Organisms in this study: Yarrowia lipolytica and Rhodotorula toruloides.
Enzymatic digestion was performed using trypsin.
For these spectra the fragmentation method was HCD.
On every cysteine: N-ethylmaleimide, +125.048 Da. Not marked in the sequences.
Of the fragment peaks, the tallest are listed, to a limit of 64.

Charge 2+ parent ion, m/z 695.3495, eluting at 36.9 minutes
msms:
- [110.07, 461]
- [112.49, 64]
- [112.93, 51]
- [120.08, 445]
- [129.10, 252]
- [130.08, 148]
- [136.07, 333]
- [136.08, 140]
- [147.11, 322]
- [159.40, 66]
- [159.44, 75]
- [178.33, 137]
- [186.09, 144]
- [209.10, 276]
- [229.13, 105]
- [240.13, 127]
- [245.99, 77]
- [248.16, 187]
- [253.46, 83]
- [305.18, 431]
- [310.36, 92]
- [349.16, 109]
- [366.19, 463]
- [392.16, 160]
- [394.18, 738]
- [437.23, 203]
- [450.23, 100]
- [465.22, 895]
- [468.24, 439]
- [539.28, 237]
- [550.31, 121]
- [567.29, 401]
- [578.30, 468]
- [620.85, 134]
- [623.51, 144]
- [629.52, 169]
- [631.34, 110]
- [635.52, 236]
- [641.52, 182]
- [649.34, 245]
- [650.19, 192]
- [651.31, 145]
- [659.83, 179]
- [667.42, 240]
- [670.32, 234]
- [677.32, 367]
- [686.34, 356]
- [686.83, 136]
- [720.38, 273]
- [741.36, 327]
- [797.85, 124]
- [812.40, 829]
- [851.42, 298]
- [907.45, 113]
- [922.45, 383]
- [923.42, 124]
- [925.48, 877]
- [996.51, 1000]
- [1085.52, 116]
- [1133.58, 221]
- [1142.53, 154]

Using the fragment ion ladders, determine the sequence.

For precursor m/z 695.3495 and charge 2+: neutral mass 1388.684 Da.

y series from the C-terminal end, starting value H2O + H+ (19.018):
y1 147.11: +128.09 = K
y2 248.16: +101.05 = T
y3 305.18: +57.02 = G
y4 468.24: +163.06 = Y
y5 539.28: +71.04 = A
y6 670.32: +131.04 = M
y7 741.36: +71.04 = A
y8 812.40: +71.04 = A
y9 925.48: +113.08 = L/I
y10 996.51: +71.03 = A
y11 1133.58: +137.07 = H
The last y ion falls 256.11 short of MH+, which corresponds to a gap consistent with Q + Q

b ions in order from the N-terminus, measured from a proton (1.007):
b ion 186.09: +185.08 = a gap that may be A + N, or G + Q (this step gives no order)
b ion 394.18: +208.09 = a gap that may be A + H (this step gives no order)
b ion 465.22: +71.04 = A
b ion 578.30: +113.08 = L/I
b ion 649.34: +71.04 = A
b ion 720.38: +71.04 = A
b ion 851.42: +131.04 = M
b ion 922.45: +71.03 = A
b ion 1085.52: +163.07 = Y
b ion 1142.53: +57.01 = G
What remains between the final b ion and the whole peptide (MH+, less water)? 229.15 = a gap that may be K + T (this step gives no order)

From b 186.09, y 1133.58 and the neutral mass: 71.03 = A

That gives (185.08 Da)AHALAAMAYGTK; these steps do not settle the rest. Read L as L or I.

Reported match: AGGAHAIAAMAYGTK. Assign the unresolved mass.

AGG accounts for the 185.08 gap (calc. 185.080).
Whole peptide: calculated 1388.687 Da, measured 1388.684.

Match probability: 99%
Ion assignments: 110.07 = imm H; 129.10 = y(1)-18; 130.08 = y(1)-17; 136.07 = imm Y; 147.11 = y(1); 186.09 = b(3); 209.10 = internal-AH; 248.16 = y(2); 305.18 = y(3); 366.19 = a(5); 394.18 = b(5); 437.23 = a(6); 450.23 = y(4)-18; 465.22 = b(6); 468.24 = y(4); 539.28 = y(5); 550.31 = a(7); 567.29 = y(11)(2+); 578.30 = b(7); 631.34 = b(8)-18; 649.34 = b(8); 651.31 = y(14)-17(2+); 659.83 = y(14)(2+); 670.32 = y(6); 686.34 = p-18(2+); 686.83 = p-17(2+); 720.38 = b(9); 741.36 = y(7); 812.40 = y(8); 851.42 = b(10); 922.45 = b(11); 925.48 = y(9); 996.51 = y(10); 1085.52 = b(12); 1133.58 = y(11); 1142.53 = b(13)